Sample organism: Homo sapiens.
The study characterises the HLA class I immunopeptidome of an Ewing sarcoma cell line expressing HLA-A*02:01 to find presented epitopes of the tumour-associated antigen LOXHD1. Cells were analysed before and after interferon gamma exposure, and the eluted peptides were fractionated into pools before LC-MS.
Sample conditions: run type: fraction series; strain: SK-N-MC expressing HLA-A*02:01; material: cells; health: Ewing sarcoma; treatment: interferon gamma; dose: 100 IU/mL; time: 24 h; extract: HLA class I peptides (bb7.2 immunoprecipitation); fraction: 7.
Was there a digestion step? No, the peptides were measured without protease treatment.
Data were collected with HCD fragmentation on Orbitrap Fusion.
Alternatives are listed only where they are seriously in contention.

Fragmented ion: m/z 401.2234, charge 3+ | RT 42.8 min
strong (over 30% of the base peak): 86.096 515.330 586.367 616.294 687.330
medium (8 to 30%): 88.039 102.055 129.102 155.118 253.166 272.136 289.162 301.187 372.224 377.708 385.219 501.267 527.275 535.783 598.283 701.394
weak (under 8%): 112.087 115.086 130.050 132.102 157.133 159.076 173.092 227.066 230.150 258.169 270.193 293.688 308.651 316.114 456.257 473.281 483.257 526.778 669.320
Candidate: KTAAEDAIRNL, 99%
Mods: none | Precursor error: +1.8 ppm | Intensity explained: 83% | Bonds covered: 7 of 10 | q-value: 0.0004 | Neutral mass: 1200.648 Da | Stretches of unproven order: K1-T2, I8-N10
Annotated peaks: 132.102 (y1), 515.330 (y4), 258.169 (y4(2+)), 586.367 (y5), 293.688 (y5(2+)), 701.394 (y6), 230.150 (b2), 301.187 (b3), 372.224 (b4), 501.267 (b5), 616.294 (b6), 308.651 (b6(2+)), 687.330 (b7), 535.783 (b10(2+)), 385.219 (y3-17), 483.257 (b5-18), 598.283 (b6-18), 669.320 (b7-18), 526.778 (b10-18(2+)), 527.275 (b10-17(2+)), 173.092 (internal TA), 270.193 (internal IR), 316.114 (internal AED), 456.257 (internal DAIR), 86.096 (immonium L/I), 88.039 (immonium D), 102.055 (immonium E), 112.087 (immonium R-17)